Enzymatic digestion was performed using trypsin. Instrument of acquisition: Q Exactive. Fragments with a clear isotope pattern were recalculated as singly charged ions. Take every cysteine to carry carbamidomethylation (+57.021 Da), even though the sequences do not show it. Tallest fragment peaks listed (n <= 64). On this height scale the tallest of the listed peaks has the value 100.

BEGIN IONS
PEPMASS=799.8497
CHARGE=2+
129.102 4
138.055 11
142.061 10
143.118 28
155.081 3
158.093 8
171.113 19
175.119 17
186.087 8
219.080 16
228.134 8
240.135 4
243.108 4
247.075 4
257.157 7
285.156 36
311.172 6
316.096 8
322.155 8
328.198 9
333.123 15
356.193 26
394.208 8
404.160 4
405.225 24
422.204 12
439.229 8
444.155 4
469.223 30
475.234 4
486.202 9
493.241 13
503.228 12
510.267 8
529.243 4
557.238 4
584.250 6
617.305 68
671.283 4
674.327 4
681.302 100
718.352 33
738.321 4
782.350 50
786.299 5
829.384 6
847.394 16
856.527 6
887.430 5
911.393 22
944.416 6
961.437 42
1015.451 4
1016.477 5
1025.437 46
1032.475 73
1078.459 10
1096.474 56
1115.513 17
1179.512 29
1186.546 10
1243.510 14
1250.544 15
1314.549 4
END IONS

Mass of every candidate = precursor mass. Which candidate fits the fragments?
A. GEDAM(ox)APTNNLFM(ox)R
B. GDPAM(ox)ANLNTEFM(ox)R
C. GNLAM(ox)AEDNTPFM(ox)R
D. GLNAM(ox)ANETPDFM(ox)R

Answer: D
Matched b and y ions by option: 3 for A, 3 for B, 10 for C and 16 for D.

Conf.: very high, 99%
What each peak is:
- 175.119: y1
- 322.155: y2
- 469.223: y3
- 584.250: y4
- 681.302: y5
- 782.350: y6
- 911.393: y7
- 1025.437: y8
- 1096.474: y9
- 1243.510: y10
- 1314.549: y11
- 171.113: b2
- 285.156: b3
- 356.193: b4
- 503.228: b5
- 1015.451: b10
- 158.093: y1-17
- 405.225: y3-64
- 617.305: y5-64
- 718.352: y6-64
- 847.394: y7-64
- 961.437: y8-64
- 1032.475: y9-64
- 1078.459: y9-18
- 1179.512: y10-64
- 1250.544: y11-64
- 439.229: b5-64
- 486.202: b5-17
- 510.267: b6-64
- 557.238: b6-17
- 671.283: b7-17
- 143.118: a2
- 328.198: a4
- 475.234: a5
- 186.087: int(NA)
- 219.080: int(AM(ox))
- 228.134: int(LN)
- 333.123: int(NAM(ox))
- 404.160: int(NAM(ox)A)